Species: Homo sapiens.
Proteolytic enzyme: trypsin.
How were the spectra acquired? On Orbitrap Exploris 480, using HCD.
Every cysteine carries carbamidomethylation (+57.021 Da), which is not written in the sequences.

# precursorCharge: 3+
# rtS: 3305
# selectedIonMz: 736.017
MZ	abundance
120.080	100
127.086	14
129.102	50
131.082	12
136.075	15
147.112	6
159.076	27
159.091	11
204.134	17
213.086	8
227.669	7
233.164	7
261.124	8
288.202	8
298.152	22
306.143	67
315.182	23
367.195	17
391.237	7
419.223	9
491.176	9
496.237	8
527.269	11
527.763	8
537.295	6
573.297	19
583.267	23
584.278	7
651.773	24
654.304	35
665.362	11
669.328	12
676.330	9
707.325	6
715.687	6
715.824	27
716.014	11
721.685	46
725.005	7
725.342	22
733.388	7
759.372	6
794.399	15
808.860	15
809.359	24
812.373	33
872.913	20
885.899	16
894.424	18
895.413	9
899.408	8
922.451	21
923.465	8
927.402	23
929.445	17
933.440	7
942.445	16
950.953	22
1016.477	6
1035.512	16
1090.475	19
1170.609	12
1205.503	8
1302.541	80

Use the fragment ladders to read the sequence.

The precursor ion at m/z 736.017 carries charge 3+, so its neutral mass is 2205.029 Da.

y series, read from the C-terminus, starting from water plus a proton (19.018):
y1 147.112: +128.094 = K
y2 204.134: +57.022 = G
y3 367.195: +163.061 = Y
y4 496.237: +129.042 = E
y5 583.267: +87.030 = S
y6 654.304: +71.037 = A
y7 725.342: +71.038 = A
y8 812.373: +87.031 = S
y9 927.402: +115.029 = D
y10 1090.475: +163.073 = Y
y11 1205.503: +115.028 = D
y12 1302.541: +97.038 = P
How far from the last y ion to MH+? 903.50 = a gap of unknown composition

From the N-terminus, the b series, with one proton (1.007) as its origin:
b2 159.076: +158.069 = a gap, perhaps A + S, or G + T
b3 306.143: +147.067 = F
b4 419.223: +113.080 = L/I

Between the cleavages of b 419.223 and y 1302.541, by the precursor mass: 485.28 = a gap of unknown composition

These steps get as far as [158.069]FL[485.28]PDYDSAASEYGK, leaving the gaps open. I and L are not distinguished.

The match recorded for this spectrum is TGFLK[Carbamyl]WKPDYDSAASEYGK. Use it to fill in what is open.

- TG: calculated 158.069, observed 158.069
- K[Carbamyl]WK: calculated 485.275, observed 485.28
Total: 2205.038 Da calculated, 2205.029 Da from the precursor.

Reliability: fairly confident
Peak labels:
120.080	immonium F
129.102	y1-18
131.082	a2
136.075	immonium Y
147.112	y1
159.076	b2
159.091	immonium W
204.134	y2
213.086	int PD
306.143	b3
315.182	int WK
367.195	y3
419.223	b4
491.176	int PDYD
496.237	y4
573.297	b5-17
583.267	y5
651.773	y12^2
654.304	y6
707.325	y7-18
715.824	y13^2
725.342	y7
759.372	b6-17
808.860	y14^2
809.359	y14^2+i
812.373	y8
885.899	y15-17^2
894.424	y15^2
927.402	y9
942.445	y16-17^2
950.953	y16^2
1090.475	y10
1205.503	y11
1302.541	y12